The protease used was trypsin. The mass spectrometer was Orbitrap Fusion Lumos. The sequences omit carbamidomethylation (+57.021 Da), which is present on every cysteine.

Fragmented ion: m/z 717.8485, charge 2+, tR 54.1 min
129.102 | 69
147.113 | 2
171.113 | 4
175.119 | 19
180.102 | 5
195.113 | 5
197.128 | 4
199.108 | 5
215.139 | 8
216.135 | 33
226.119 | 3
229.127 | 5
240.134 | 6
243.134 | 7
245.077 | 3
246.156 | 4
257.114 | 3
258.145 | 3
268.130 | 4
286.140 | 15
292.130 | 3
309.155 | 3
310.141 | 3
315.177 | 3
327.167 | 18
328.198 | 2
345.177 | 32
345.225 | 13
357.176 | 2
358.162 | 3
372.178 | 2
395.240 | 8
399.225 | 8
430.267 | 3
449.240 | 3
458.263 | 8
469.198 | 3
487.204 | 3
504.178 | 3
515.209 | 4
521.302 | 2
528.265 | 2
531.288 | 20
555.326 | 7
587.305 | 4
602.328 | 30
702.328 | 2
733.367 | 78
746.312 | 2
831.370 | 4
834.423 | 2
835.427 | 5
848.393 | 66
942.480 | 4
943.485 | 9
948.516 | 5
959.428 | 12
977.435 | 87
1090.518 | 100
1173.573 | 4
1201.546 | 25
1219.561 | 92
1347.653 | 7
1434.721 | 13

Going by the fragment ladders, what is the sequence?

The neutral mass calculated from the precursor m/z 717.8485 and charge 2+ is 1433.682 Da.

y ions, from the C-terminus, starting at water plus a proton (19.018):
y1 175.119: +156.101 = R
y2 246.156: +71.037 = A
y3 345.225: +99.069 = V
y ion 531.288: +186.063 = a gap that may be W, or A + D, or E + G (this step gives no order)
y ion 602.328: +71.040 = A
y ion 733.367: +131.039 = M
y ion 848.393: +115.026 = D
y ion 977.435: +129.042 = E
y ion 1090.518: +113.083 = L/I
y ion 1219.561: +129.043 = E
y ion 1347.653: +128.092 = K
From the final y ion to the whole peptide (MH+): 87.04 = S

b ions, from the N-terminus, starting at a proton (1.007):
b2 216.135: +215.128 = a gap that may be K + S (this step gives no order)
b3 345.177: +129.042 = E
b4 458.263: +113.086 = L/I
b5 587.305: +129.042 = E
b6 702.328: +115.023 = D

Sequence with mass gaps: SKELEDMA[gap 186.063]VAR. L = Leu or Ile.

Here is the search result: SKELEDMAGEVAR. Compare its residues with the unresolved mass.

186.063: GE, 186.064 by calculation
Total: 1433.682 Da calculated, 1433.682 Da from the precursor.

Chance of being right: 99%
Peak labels:
171.113,int VA
175.119,y1
199.108,b2-NH3
215.139,int EL-CO
216.135,b2
229.127,y2-NH3
240.134,int KE-H2O
243.134,int EL
245.077,int ED
246.156,y2
258.145,int KE
268.130,int GEV-H2O
286.140,int GEV
327.167,b3-H2O
328.198,y3-NH3
345.177,b3
345.225,y3
357.176,int AGEV
358.162,int LED
372.178,int ELE
430.267,a4
458.263,b4
487.204,int ELED
531.288,y5
587.305,b5
602.328,y6
702.328,b6
733.367,y7
831.370,y8-NH3
848.393,y8
959.428,y9-H2O
977.435,y9
1090.518,y10
1201.546,y11-H2O
1219.561,y11
1347.653,y12